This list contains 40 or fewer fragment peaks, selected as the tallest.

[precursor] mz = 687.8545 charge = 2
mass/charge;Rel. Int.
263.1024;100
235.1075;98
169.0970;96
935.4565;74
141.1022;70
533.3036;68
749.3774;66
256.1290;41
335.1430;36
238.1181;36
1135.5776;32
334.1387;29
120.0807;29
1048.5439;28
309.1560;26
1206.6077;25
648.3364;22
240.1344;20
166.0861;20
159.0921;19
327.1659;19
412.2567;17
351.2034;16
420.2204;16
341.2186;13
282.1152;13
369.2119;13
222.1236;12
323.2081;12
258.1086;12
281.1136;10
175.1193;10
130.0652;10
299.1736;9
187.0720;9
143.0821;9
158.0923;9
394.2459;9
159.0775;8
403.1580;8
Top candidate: APASLWTDITSGR - 99%
Molecular formula: C60H95N17O20
Calculated mass: 1373.6939 Da
Matched intensity: 62%
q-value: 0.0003
From protein: Peptidase S53 domain-containing protein (PROFUN_10563, A0A2P6N6U7)
Location: 491-503
Species: Planoprotostelium fungivorum
Precursor neutral mass: 1373.694 Da
What each peak is: y1 (175.1193), y4 (420.2204), y5 (533.3036), y6 (648.3364), y7 (749.3774), y8 (935.4565), y9 (1048.5439), y10 (1135.5776), y11 (1206.6077), b2 (169.0970), b3 (240.1344), b4 (327.1659), y1-NH3 (158.0923), b3-H2O (222.1236), b4-H2O (309.1560), a2 (141.1022), a4 (299.1736), int(AS) (159.0775), int(PAS-H2O) (238.1181), int(PAS) (256.1290), int(PASL) (369.2119), int(WTD) (403.1580), immonium W (159.0921)

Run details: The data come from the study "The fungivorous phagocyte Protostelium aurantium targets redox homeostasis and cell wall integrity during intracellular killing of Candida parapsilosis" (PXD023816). Organisms in this study: Lodderomyces parapsilosis and Planoprotostelium fungivorum. Sample conditions: material: amoeba trophozoite cytoplasmic granules; medium: 2 mM phosphate buffer with Candida parapsilosis as food; extract: 2% acetic acid extract of membrane pellet, 10 kDa concentrated. The digest was prepared with trypsin. Measured on Q Exactive HF.